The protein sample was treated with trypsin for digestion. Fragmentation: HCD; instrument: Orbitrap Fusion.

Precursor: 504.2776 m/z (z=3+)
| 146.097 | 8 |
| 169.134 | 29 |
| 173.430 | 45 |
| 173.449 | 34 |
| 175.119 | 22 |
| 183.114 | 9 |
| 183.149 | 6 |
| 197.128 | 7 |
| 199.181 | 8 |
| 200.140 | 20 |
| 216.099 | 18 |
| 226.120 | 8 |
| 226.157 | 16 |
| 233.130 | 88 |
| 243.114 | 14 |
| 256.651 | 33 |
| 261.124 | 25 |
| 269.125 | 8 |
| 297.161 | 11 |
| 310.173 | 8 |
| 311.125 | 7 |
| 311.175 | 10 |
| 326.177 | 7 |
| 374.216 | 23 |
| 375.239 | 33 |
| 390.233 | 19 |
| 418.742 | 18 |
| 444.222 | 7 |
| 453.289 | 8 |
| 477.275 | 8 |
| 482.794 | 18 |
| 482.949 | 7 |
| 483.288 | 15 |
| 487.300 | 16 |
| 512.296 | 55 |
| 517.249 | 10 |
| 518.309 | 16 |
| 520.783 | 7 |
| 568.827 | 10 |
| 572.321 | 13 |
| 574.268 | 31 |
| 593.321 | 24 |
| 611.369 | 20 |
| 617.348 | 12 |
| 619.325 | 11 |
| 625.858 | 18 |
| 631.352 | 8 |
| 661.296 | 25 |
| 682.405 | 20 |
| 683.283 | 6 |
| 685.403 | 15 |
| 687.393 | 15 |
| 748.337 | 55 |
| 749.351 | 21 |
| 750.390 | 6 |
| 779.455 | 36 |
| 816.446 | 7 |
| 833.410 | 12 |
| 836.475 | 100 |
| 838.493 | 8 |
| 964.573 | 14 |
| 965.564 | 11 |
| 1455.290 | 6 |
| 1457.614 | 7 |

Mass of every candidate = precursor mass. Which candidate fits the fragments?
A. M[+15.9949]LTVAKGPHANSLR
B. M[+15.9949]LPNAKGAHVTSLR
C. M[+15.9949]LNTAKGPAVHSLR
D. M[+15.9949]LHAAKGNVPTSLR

C - M[+15.9949]LNTAKGPAVHSLR. Matched b and y ion counts: 5 for A, 5 for B, 16 for C and 5 for D.

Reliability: 99%
Fragment assignments: 175.119 (y1); 375.239 (y3); 512.296 (y4); 256.651 (y4++); 611.369 (y5); 682.405 (y6); 779.455 (y7); 390.233 (y7++); 836.475 (y8); 418.742 (y8++); 964.573 (y9); 482.794 (y9++); 518.309 (y10++); 568.827 (y11++); 625.858 (y12++); 261.124 (b2); 617.348 (y12-NH3++); 197.128 (b2-CH4SO); 243.114 (b2-H2O); 311.175 (b3-CH4SO); 233.130 (a2); 482.949 (p-CH4SO+++); 200.140 (int(AK)); 216.099 (int(NT)); 226.120 (int(GPA))